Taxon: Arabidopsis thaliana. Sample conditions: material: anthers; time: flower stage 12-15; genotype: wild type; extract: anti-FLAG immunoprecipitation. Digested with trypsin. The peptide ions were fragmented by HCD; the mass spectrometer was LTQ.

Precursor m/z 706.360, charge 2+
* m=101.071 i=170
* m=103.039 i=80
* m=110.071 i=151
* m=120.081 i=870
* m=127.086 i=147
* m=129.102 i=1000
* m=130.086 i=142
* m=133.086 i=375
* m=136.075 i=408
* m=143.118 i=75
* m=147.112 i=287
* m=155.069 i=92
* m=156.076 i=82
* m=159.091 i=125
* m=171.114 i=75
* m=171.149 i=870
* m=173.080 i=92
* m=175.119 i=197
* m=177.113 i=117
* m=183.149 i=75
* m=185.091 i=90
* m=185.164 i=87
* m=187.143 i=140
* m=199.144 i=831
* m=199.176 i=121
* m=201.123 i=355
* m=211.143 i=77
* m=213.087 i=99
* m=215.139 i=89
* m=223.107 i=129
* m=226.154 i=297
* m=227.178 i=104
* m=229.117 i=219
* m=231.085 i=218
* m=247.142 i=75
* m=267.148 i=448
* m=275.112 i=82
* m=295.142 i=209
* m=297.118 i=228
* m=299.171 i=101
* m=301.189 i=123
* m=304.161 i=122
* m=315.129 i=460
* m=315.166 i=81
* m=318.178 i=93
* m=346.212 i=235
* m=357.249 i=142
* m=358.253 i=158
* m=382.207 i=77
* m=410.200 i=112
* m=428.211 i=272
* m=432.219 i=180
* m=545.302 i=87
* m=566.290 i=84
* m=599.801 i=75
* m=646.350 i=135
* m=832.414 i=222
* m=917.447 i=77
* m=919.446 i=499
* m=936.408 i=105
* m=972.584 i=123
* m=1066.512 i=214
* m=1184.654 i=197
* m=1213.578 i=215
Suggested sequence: VVFFSGETLNNGK
P(correct): 90%
Calculated mass: 1410.7143 Da
Share of listed intensity explained: 44%
Precursor neutral mass: 1410.705 Da
Labelled peaks:
* m=101.071 i=170 ?
* m=103.039 i=80 ?
* m=110.071 i=151 ?
* m=120.081 i=870 imm(F)
* m=127.086 i=147 ?
* m=129.102 i=1000 y1-H2O
* m=130.086 i=142 y1-NH3
* m=133.086 i=375 ?
* m=136.075 i=408 ?
* m=143.118 i=75 ?
* m=147.112 i=287 y1
* m=155.069 i=92 ?
* m=156.076 i=82 ?
* m=159.091 i=125 ?
* m=171.114 i=75 ?
* m=171.149 i=870 a2
* m=173.080 i=92 ?
* m=175.119 i=197 ?
* m=177.113 i=117 ?
* m=183.149 i=75 ?
* m=185.091 i=90 ?
* m=185.164 i=87 ?
* m=187.143 i=140 ?
* m=199.144 i=831 b2
* m=199.176 i=121 ?
* m=201.123 i=355 ?
* m=211.143 i=77 ?
* m=213.087 i=99 ?
* m=215.139 i=89 ?
* m=223.107 i=129 ?
* m=226.154 i=297 ?
* m=227.178 i=104 ?
* m=229.117 i=219 ?
* m=231.085 i=218 ?
* m=247.142 i=75 ?
* m=267.148 i=448 ?
* m=275.112 i=82 ?
* m=295.142 i=209 ?
* m=297.118 i=228 ?
* m=299.171 i=101 ?
* m=301.189 i=123 ?
* m=304.161 i=122 ?
* m=315.129 i=460 ?
* m=315.166 i=81 y6-NH3²⁺
* m=318.178 i=93 y3
* m=346.212 i=235 b3
* m=357.249 i=142 ?
* m=358.253 i=158 ?
* m=382.207 i=77 ?
* m=410.200 i=112 ?
* m=428.211 i=272 ?
* m=432.219 i=180 y4
* m=545.302 i=87 y5
* m=566.290 i=84 ?
* m=599.801 i=75 ?
* m=646.350 i=135 y6
* m=832.414 i=222 y8
* m=917.447 i=77 ?
* m=919.446 i=499 y9
* m=936.408 i=105 ?
* m=972.584 i=123 ?
* m=1066.512 i=214 y10
* m=1184.654 i=197 ?
* m=1213.578 i=215 y11